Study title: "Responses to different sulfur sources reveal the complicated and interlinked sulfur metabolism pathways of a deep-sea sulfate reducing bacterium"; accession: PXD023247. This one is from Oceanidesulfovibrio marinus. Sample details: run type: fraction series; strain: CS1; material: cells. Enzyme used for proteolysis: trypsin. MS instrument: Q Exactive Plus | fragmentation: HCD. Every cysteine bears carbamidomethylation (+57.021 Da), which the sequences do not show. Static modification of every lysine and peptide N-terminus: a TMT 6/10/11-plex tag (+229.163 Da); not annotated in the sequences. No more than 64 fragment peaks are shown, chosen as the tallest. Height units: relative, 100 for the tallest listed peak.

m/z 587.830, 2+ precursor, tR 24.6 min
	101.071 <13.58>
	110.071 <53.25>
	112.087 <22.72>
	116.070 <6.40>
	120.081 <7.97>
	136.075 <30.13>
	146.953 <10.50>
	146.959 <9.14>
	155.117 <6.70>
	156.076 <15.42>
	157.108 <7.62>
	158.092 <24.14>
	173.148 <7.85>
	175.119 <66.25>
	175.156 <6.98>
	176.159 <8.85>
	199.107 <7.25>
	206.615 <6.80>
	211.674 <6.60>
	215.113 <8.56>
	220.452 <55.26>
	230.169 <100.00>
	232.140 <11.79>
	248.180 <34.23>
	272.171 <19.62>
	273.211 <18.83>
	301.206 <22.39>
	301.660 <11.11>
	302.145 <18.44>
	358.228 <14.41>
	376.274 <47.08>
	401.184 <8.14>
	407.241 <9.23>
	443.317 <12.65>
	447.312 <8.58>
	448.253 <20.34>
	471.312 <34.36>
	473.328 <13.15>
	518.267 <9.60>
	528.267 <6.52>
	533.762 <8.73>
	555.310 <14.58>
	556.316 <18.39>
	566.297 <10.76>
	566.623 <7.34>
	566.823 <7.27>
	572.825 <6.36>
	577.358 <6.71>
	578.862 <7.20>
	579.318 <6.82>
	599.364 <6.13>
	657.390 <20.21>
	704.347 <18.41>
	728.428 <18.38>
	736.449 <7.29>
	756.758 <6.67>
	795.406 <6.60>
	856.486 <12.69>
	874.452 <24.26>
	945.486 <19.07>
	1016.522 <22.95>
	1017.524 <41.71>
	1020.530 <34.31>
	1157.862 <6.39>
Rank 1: AGIWAQSGR
Reliability: 0.99
Other candidates: n/a
Modified residues: only the fixed ones
Chemical formula: C49[13C]4H84N15[15N]O14
Matched intensity: 43%
Backbone bonds with an ion: 8 of 8
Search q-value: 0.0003
Measured neutral mass: 1173.645 Da
Peptide ends: one end was not made by the enzyme
Ions assigned:
	101.071 <13.58> "Imm-Q"
	110.071 <53.25> "unassigned"
	112.087 <22.72> "Imm-R-NH3"
	116.070 <6.40> "unassigned"
	120.081 <7.97> "unassigned"
	136.075 <30.13> "unassigned"
	146.953 <10.50> "unassigned"
	146.959 <9.14> "unassigned"
	155.117 <6.70> "unassigned"
	156.076 <15.42> "unassigned"
	157.108 <7.62> "y1-H2O"
	158.092 <24.14> "y1-NH3"
	173.148 <7.85> "unassigned"
	175.119 <66.25> "y1"
	175.156 <6.98> "unassigned"
	176.159 <8.85> "unassigned"
	199.107 <7.25> "unassigned"
	206.615 <6.80> "unassigned"
	211.674 <6.60> "unassigned"
	215.113 <8.56> "y2-NH3"
	220.452 <55.26> "unassigned"
	230.169 <100.00> "whole tag"
	232.140 <11.79> "y2"
	248.180 <34.23> "unassigned"
	272.171 <19.62> "unassigned"
	273.211 <18.83> "a1"
	301.206 <22.39> "b1"
	301.660 <11.11> "unassigned"
	302.145 <18.44> "y3-NH3"
	358.228 <14.41> "b2"
	376.274 <47.08> "unassigned"
	401.184 <8.14> "unassigned"
	407.241 <9.23> "unassigned"
	443.317 <12.65> "a3"
	447.312 <8.58> "unassigned"
	448.253 <20.34> "unassigned"
	471.312 <34.36> "b3"
	473.328 <13.15> "unassigned"
	518.267 <9.60> "y5"
	528.267 <6.52> "unassigned"
	533.762 <8.73> "unassigned"
	555.310 <14.58> "unassigned"
	556.316 <18.39> "unassigned"
	566.297 <10.76> "unassigned"
	566.623 <7.34> "unassigned"
	566.823 <7.27> "unassigned"
	572.825 <6.36> "unassigned"
	577.358 <6.71> "unassigned"
	578.862 <7.20> "unassigned"
	579.318 <6.82> "precursor-NH3^2+"
	599.364 <6.13> "unassigned"
	657.390 <20.21> "b4"
	704.347 <18.41> "y6"
	728.428 <18.38> "b5"
	736.449 <7.29> "unassigned"
	756.758 <6.67> "unassigned"
	795.406 <6.60> "unassigned"
	856.486 <12.69> "b6"
	874.452 <24.26> "y8"
	945.486 <19.07> "unassigned"
	1016.522 <22.95> "unassigned"
	1017.524 <41.71> "unassigned"
	1020.530 <34.31> "unassigned"
	1157.862 <6.39> "unassigned"